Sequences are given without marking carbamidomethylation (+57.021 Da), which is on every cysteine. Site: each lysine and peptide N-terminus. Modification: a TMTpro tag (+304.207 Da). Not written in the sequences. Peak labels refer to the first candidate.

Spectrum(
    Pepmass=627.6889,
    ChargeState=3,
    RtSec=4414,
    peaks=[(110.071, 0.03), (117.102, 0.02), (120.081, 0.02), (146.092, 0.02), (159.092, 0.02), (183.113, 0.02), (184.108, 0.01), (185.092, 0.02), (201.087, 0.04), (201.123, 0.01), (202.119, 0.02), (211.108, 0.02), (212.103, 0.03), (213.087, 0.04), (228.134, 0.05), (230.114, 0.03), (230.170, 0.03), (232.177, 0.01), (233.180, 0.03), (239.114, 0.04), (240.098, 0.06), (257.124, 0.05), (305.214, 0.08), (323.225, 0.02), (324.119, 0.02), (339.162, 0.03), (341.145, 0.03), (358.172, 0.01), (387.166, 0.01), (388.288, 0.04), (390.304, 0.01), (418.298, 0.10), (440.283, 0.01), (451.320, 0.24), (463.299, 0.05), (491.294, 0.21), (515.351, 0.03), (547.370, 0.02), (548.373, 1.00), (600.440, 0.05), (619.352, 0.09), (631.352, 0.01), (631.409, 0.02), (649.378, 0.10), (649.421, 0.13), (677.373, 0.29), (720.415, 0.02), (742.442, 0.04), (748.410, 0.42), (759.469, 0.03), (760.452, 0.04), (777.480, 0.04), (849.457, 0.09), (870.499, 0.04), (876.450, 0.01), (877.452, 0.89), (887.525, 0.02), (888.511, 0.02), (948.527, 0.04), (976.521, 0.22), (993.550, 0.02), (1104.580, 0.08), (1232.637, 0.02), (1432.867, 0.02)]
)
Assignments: y1 = 451.320, y2 = 548.373, y3 = 649.421, y4 = 777.480, b1 = 491.294, b2 = 677.373, b3 = 748.410, b4 = 877.452, b5 = 976.521, b6 = 1104.580, b7 = 1232.637, y3-H2O = 631.409, y4-H2O = 759.469, y4-NH3 = 760.452, y5-H2O = 887.525, y5-NH3 = 888.511, a1 = 463.299, a2 = 649.378, a3 = 720.415, a4 = 849.457, a5 = 948.527, internal AE = 201.087, internal QT-CO = 202.119, internal QT-H2O = 212.103, internal VQ = 228.134, internal QT = 230.114, internal QQ = 257.124, internal QQT = 358.172, internal WAE = 387.166, imm. W = 159.092, tag ion = 305.214
ID: WWAEVQQTPK [very strong]
Chemical formula: C76[13C]14H135N17[15N]4O22 | Monoisotopic mass: 1880.0442 Da | Error: +0.4 ppm | Source protein: Huntingtin (Htt, P51111) | Position in protein: 1821-1830

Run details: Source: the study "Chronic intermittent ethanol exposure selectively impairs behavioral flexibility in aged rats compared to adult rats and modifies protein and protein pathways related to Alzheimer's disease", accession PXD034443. Material from Rattus norvegicus was analysed. Sample conditions: material: hippocampus; time: aged (70 weeks old at start); tmt mix: ethanol gavage and water gavage rats; fraction: 13. Protein cleavage by trypsin. The data come from Q Exactive HF.